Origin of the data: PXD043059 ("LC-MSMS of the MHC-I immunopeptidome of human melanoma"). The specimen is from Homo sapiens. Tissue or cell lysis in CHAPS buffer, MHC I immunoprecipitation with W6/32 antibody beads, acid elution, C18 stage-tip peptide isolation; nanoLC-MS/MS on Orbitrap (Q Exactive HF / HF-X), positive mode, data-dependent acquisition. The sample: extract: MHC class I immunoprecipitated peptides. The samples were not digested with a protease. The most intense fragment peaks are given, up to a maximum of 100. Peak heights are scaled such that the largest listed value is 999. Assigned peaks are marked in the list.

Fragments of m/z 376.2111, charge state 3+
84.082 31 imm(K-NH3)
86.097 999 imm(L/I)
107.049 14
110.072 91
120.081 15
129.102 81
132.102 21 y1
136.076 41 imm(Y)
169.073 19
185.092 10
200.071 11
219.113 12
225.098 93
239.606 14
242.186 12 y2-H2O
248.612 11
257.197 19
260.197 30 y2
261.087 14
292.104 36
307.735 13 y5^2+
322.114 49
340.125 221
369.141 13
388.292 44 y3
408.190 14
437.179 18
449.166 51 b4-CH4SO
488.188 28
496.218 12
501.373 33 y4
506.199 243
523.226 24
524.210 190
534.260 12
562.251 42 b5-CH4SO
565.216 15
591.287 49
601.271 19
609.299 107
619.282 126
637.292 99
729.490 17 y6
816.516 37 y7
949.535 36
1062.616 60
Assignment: M[Oxidation]YSDLIKKI
Est. probability: 99%
Mods: oxidation on M1
Theoretical neutral mass: 1125.6104 Da
Mass error: +1.0 ppm
Matched intensity: 44%
Protein: CDK2-associated and cullin domain-containing protein 1 (CACUL1, Q86Y37)
Location: 179-187
Protein's organism: Homo sapiens
Order not shown by the fragments: M1-Y2